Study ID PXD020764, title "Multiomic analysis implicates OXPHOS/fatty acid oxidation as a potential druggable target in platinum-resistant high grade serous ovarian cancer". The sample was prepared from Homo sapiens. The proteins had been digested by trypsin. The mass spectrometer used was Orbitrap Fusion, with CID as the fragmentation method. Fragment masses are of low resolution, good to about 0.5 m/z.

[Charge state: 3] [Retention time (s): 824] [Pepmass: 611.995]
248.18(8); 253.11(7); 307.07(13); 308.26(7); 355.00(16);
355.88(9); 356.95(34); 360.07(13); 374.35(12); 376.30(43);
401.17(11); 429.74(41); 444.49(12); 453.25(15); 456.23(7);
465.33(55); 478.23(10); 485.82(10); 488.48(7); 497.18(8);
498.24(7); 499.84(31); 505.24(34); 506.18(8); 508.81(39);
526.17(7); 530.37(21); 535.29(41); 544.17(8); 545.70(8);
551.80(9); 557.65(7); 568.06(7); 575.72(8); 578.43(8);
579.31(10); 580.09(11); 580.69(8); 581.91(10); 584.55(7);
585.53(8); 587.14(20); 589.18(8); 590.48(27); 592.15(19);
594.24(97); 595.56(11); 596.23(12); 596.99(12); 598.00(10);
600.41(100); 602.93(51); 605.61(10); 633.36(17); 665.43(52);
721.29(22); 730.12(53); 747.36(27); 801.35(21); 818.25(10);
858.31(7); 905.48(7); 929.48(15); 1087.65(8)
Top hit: [TMT6plex]-GGTADK[Acetyl]GASANQEK[TMT6plex] (99%)
Elemental formula: C70[13C]8H130N20[15N]2O28; Calculated mass: 1832.9634 Da; Share of listed intensity explained: 45%; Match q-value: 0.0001; Protein match: Protein AF-17 (MLLT6, P55198); Location: 1079-1092; Species: Homo sapiens; Neutral mass: 1832.963 Da; Order not shown by the fragments: G1-K6
Fragment ions:
y2^2+	253.11
y4^2+	374.35
y1	376.30
b6^2+	401.17
b7^2+	429.74
y6^2+	453.25
b8-H2O^2+	456.23
b8^2+	465.33
b9-H2O^2+	499.84
y2	505.24
y2 isotope	506.18
b9^2+	508.81
b10-H2O^2+	535.29
b10^2+	544.17
y3	633.36
b12^2+	665.43
b13^2+	730.12
y4	747.36
b6	801.35
b7	858.31
y6	905.48
b8	929.48
b10	1087.65